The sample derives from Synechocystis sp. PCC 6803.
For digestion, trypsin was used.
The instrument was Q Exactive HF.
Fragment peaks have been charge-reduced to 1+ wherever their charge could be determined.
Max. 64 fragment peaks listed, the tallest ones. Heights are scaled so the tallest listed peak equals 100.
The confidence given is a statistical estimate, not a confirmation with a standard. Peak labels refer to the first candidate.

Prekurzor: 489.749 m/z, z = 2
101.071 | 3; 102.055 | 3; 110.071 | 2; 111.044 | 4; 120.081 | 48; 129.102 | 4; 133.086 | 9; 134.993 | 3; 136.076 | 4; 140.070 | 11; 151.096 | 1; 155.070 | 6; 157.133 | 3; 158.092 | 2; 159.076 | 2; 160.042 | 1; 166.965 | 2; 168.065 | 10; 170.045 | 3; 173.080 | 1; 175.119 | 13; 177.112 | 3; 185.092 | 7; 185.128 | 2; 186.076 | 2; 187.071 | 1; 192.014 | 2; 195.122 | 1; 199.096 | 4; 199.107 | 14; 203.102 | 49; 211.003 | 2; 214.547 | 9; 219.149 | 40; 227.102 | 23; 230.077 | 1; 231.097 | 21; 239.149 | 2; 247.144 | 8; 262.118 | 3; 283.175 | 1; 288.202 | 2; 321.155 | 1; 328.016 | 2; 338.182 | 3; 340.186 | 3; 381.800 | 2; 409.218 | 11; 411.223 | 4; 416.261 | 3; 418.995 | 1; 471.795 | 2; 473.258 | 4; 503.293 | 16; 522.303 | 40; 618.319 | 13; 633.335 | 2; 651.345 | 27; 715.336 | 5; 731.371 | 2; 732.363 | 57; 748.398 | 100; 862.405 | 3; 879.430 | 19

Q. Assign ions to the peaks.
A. y1 175.119, y2 338.182, y3 409.218, y4 522.303, y5 651.345, y6 748.398, b2 231.097, y1-NH3 158.092, y2-NH3 321.155, y5-H2O 633.335, y6-NH3 731.371, a2 203.102, int(IA-CO) 157.133, int(IA) 185.128, int(EP-CO) 199.107, int(EP) 227.102, int(PEI) 340.186, int(PEIA) 411.223, imm(E) 102.055, imm(Y) 136.076

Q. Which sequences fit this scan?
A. TEPEIAYR (almost certain)

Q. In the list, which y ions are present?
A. y1, y2, y3, y4, y5 and y6.

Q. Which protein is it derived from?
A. Phycobiliprotein ApcE (apcE, Q55544), residues 702 to 709.

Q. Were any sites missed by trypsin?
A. Missed sites: 0.